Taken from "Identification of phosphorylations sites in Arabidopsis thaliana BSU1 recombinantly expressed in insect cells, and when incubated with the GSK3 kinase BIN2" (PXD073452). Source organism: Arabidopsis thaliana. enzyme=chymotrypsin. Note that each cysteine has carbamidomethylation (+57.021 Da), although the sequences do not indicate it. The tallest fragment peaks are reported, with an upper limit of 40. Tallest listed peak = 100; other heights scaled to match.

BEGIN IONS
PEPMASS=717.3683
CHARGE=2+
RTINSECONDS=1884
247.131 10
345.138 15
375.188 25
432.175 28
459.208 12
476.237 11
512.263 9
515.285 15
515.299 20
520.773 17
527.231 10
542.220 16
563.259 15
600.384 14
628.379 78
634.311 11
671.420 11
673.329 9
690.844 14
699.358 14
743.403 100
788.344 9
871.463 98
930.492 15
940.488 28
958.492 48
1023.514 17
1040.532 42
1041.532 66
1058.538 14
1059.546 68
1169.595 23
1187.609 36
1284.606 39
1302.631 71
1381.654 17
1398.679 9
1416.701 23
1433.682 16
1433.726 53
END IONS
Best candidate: VRTASLDQSTQDL (prob. 0.99)
Mods: none | Elemental formula: C58H100N18O24 | Error: +4.4 ppm | Bond coverage: 8 of 12 | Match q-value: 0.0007 | Precursor neutral mass: 1432.722 Da
Peaks accounted for:
743.403 b7
871.463 b8
628.379 b6
1302.631 b12
1059.546 b10
1041.532 b10-H2O
1433.726 precursor
958.492 b9
1284.606 b12-H2O
1187.609 b11
432.175 int(DQST)
940.488 b9-H2O
375.188 y3
1169.595 b11-H2O
515.299 b5
563.259 y5
600.384 a6
459.208 y4-NH3
476.237 y4
247.131 y2
788.344 y7-H2O